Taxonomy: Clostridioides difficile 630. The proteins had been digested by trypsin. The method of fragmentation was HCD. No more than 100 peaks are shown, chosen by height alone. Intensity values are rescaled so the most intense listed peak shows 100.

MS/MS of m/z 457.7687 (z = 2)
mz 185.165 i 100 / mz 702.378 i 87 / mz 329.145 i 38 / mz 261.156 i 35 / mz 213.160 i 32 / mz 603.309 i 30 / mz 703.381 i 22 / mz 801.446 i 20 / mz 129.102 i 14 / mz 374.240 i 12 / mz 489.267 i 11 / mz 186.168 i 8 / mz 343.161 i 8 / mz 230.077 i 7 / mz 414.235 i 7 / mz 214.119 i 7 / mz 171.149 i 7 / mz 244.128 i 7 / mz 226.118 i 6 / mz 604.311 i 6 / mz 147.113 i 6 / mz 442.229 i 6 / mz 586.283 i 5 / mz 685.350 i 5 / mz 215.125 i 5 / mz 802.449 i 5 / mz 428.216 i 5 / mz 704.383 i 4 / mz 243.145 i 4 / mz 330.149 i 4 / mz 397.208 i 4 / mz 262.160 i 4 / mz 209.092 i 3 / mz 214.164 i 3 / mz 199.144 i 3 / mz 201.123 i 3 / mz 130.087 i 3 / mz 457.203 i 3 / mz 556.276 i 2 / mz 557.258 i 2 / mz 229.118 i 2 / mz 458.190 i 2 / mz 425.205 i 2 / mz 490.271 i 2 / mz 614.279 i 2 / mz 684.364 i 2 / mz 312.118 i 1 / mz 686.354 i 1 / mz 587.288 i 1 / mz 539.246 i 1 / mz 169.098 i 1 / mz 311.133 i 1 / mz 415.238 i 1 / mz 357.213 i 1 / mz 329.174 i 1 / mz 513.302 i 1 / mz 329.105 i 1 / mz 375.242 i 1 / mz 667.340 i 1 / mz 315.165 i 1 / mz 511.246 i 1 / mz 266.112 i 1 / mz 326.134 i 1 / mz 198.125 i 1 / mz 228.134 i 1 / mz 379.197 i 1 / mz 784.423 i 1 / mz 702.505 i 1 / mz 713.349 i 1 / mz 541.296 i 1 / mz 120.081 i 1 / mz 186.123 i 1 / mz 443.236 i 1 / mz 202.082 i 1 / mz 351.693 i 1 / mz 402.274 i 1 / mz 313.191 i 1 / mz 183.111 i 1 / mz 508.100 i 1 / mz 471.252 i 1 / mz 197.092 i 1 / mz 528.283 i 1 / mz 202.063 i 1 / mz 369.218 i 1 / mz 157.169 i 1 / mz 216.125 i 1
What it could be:
1. LVVNDINK, 0.99
Modifications: none | Error: -0.5 ppm | Matched intensity: 90% | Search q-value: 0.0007 | Protein: PTS system, glucose-specific IIBC component (ptsG-BC, Q183A0) | Protein positions: 453-460 | Residues the ladder does not order: none
Peak annotations: 129.102: y1-18 | 130.087: y1-17 | 147.113: y1 | 171.149: int(VV-28) | 185.165: a2 | 186.123: int(VN-28) | 186.168: a2 iso1 | 199.144: int(VV) | 201.123: int(DI-28) | 202.082: int(ND-28) | 213.160: b2 | 214.119: int(VN) | 214.164: b2 iso1 | 228.134: int(IN) | 229.118: int(DI) | 230.077: int(ND) | 243.145: y2-18 | 244.128: y2-17 | 261.156: y2 | 262.160: y2 iso1 | 329.145: int(VND) | 330.149: int(VND) iso1 | 343.161: int(NDI) | 351.693: y6(2+) | 357.213: y3-17 | 374.240: y3 | 375.242: y3 iso1 | 428.216: int(VVND) | 442.229: int(VNDI) | 443.236: int(VNDI) iso1 | 457.203: int(NDIN) | 471.252: y4-18 | 489.267: y4 | 490.271: y4 iso1 | 513.302: a5 | 541.296: b5 | 586.283: y5-17 | 587.288: y5-17 iso1 | 603.309: y5 | 604.311: y5 iso1 | 684.364: y6-18 | 685.350: y6-17 | 686.354: y6-17 iso1 | 702.378: y6 | 703.381: y6 iso1 | 704.383: y6 iso2 | 784.423: y7-17 | 801.446: y7 | 802.449: y7 iso1